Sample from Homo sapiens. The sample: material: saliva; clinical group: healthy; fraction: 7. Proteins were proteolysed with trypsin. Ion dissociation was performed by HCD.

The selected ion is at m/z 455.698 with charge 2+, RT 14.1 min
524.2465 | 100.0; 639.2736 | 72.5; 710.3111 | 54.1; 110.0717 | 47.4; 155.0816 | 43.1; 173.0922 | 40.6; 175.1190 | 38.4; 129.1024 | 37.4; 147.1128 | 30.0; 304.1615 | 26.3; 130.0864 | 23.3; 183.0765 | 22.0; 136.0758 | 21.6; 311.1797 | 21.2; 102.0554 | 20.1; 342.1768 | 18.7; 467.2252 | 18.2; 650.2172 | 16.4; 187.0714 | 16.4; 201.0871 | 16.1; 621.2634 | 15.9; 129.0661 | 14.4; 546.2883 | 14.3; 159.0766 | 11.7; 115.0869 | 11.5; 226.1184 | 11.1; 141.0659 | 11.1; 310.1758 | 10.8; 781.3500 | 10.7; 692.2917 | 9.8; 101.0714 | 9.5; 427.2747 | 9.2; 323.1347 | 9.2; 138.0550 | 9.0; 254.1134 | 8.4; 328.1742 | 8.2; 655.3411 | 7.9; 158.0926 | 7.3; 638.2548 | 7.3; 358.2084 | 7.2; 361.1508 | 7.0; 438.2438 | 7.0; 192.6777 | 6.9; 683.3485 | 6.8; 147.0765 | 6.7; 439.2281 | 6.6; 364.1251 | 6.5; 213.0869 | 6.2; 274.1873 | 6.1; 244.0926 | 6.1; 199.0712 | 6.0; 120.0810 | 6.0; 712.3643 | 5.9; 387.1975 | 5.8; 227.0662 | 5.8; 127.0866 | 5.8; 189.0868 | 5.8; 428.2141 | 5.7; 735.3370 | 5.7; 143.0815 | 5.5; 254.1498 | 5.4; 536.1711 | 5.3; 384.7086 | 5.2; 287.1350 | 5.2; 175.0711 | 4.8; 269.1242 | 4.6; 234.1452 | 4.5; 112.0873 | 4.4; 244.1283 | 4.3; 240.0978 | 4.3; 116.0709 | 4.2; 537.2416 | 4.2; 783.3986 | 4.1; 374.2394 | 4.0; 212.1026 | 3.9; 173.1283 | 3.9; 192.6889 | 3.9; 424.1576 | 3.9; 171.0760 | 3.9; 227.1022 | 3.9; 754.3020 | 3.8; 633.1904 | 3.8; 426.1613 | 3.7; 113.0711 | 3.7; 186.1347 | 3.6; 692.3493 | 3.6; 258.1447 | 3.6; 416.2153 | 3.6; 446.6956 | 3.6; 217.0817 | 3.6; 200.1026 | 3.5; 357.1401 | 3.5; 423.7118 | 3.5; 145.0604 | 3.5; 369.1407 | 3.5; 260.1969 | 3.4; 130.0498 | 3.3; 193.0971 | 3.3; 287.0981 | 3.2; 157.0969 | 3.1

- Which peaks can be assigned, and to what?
  175.1190 = y1 +R | 304.1615 = y2 +Q[Deamidated] | 467.2252 = y3 +Y | 524.2465 = y4 +G | 639.2736 = y5 +D | 710.3111 = y6 +A | 781.3500 = y7 +A | 201.0871 = b2 +EA | 158.0926 = y1-NH3 | 287.1350 = y2-NH3 | 621.2634 = y5-H2O | 183.0765 = b2-H2O | 254.1134 = b3-H2O | 369.1407 = b4-H2O | 426.1613 = b5-H2O | 102.0554 = a1 | 173.0922 = a2 | 244.1283 = a3 | 446.6956 = precursor-H2O++ | 115.0869 = internal AA-CO | 143.0815 = internal AA | 159.0766 = internal AD-CO | 187.0714 = internal AD | 244.0926 = internal ADG | 112.0873 = R-NH3 immonium | 136.0758 = Y immonium

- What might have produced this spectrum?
  EAADGYQ[Deamidated]R [99%]

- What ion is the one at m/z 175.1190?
  m/z 175.1190, ion y1, the last residue (R), charge 1+.

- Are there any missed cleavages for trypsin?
  No, none.